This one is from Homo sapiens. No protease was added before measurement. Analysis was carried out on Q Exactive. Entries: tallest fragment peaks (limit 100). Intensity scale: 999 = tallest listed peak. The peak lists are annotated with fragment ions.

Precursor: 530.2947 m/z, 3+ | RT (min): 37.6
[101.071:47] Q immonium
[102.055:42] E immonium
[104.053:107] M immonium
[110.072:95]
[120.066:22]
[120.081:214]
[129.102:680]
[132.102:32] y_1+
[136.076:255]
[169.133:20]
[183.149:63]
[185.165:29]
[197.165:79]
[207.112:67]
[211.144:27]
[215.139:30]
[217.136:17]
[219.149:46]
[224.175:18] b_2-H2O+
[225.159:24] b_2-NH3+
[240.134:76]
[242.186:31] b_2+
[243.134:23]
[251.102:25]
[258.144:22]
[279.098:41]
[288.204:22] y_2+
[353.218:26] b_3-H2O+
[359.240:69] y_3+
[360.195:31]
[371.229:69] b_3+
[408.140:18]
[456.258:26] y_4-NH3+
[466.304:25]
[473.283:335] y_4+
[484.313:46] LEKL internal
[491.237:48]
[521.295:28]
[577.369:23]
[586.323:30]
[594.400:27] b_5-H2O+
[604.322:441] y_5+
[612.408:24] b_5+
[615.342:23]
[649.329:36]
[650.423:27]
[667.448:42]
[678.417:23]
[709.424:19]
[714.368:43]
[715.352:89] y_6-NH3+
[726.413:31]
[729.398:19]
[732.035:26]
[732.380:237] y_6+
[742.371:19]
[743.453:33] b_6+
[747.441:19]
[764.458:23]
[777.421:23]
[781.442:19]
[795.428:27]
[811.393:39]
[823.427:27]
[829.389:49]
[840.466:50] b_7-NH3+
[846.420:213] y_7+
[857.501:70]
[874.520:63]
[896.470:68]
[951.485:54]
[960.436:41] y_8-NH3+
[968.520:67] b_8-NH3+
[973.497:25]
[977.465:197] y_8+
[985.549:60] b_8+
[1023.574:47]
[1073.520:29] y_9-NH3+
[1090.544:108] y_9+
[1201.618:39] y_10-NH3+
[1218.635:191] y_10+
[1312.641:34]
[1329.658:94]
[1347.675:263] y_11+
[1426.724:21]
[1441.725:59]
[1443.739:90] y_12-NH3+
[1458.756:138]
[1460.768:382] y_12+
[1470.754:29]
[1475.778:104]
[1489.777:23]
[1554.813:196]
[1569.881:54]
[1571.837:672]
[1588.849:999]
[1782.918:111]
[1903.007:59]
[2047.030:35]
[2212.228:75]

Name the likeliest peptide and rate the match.
KLEKLMNQMNARL, probability 0.99

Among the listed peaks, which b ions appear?
b2, b3, b5, b6 and b8.

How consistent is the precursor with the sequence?
m/z calculated: 530.2936. Resulting error: +2.1 ppm.

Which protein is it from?
Hydroxysteroid dehydrogenase-like protein 2 (HSDL2, Q6YN16), residues 406 to 418.